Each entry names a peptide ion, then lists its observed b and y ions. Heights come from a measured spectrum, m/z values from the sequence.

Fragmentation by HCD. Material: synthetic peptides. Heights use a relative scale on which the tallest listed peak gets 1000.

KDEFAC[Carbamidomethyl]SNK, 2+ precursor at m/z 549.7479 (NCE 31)
970.3935 | 1000 y8
855.3665 | 390 y7
726.3239 | 320 y6
579.2555 | 250 y5
244.1292 | 220 b2
508.2184 | 220 y4
147.1128 | 190 y1
348.1878 | 100 y3
952.3829 | 90 b8
261.1557 | 80 y2
591.2773 | 80 b5
373.1718 | 60 b3
751.3079 | 60 b6

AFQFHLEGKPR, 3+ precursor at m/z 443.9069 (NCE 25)
556.3040 | 1000 y9^2+
492.2747 | 520 y8^2+
629.8382 | 440 y10^2+
418.7405 | 260 y7^2+
219.1128 | 190 b2
699.4148 | 140 y6
586.3307 | 120 y5
272.1717 | 100 y2
457.2881 | 100 y4
836.4737 | 60 y7
229.1477 | 40 y4^2+
347.1714 | 30 b3
350.2110 | 30 y6^2+
400.2667 | 10 y3
983.5421 | 10 y8

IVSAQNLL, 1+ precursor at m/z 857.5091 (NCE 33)
213.1598 | 1000 b2
613.3304 | 951 b6
300.1918 | 754 b3
726.4145 | 639 b7
499.2875 | 558 b5
371.2289 | 328 b4
487.2875 | 197 y4
245.1860 | 115 y2
359.2289 | 98 y3
645.3566 | 49 y6

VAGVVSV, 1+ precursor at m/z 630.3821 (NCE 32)
327.2027 | 1000 b4
228.1343 | 790 b3
171.1128 | 120 b2
205.1183 | 120 y2
426.2711 | 110 b5
304.1867 | 90 y3
513.3031 | 30 b6
460.2766 | 10 y5

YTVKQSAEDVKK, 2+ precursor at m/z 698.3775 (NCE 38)
275.2078 | 1000 y2
265.1183 | 971 b2
776.4149 | 814 y7
1032.5684 | 786 y9
904.4734 | 771 y8
147.1128 | 657 y1
374.2762 | 657 y3
516.7878 | 371 y9^2+
689.3828 | 357 y6
620.3402 | 329 b5
1022.4789 | 329 b9
1131.6368 | 286 y10
489.3031 | 229 y4
616.8459 | 157 y11^2+
566.3220 | 143 y10^2+
618.3457 | 143 y5
492.2816 | 114 b4
707.3723 | 114 b6
778.4094 | 114 b7
907.4520 | 114 b8
1121.5474 | 100 b10
364.1867 | 57 b3
452.7404 | 43 y8^2+
511.7431 | 43 b9^2+

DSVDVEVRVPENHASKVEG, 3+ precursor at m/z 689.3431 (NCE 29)
882.9474 | 1000 y16^2+
203.0663 | 530 b2
775.8997 | 500 y14^2+
825.4339 | 400 y15^2+
417.1616 | 370 b4
711.3784 | 250 y13^2+
932.4816 | 240 y17^2+
519.2773 | 180 y5
590.3144 | 160 y6
302.1347 | 130 b3
364.1903 | 110 y7^2+
421.2118 | 110 y8^2+
534.2595 | 100 y10^2+
432.2453 | 90 y4
661.8442 | 80 y12^2+
1067.5116 | 80 y10
205.0819 | 60 y2
727.3734 | 60 y7
881.9396 | 60 b16^2+
931.4738 | 60 b17^2+
999.5106 | 60 b9
900.4421 | 50 b8
304.1503 | 40 y3
516.2300 | 40 b5
817.8921 | 40 b15^2+
841.4163 | 40 y8
1339.6488 | 40 b12
774.3761 | 30 b14^2+
1225.6060 | 30 b11
450.7247 | 20 b8^2+
583.7936 | 20 y11^2+

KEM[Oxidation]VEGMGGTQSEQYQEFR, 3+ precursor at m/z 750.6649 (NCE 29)
742.3519 | 1000 y5
1086.4851 | 680 y8
870.4105 | 640 y6
579.2885 | 520 y4
175.1190 | 510 y1
451.2299 | 470 y3
322.1874 | 400 y2
999.4531 | 350 y7
821.3532 | 330 b7
935.3961 | 260 b9
690.3127 | 180 b6
1036.4438 | 160 b10
504.2487 | 140 b4
518.7255 | 140 b10^2+
626.2708 | 130 b12^2+
633.2913 | 130 b5
878.3746 | 130 b8
1214.5437 | 130 y9
1164.5023 | 120 b11
405.1802 | 100 b3

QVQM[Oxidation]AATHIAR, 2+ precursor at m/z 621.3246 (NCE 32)
739.4210 | 1000 y7
597.3467 | 717 y5
175.1190 | 700 y1
668.3839 | 700 y6
246.1561 | 650 y2
886.4564 | 517 y8
1014.5150 | 500 y9
228.1343 | 400 b2
496.2990 | 400 y4
359.2401 | 383 y3
498.7502 | 383 b9^2+
507.7611 | 267 y9^2+
443.7318 | 150 y8^2+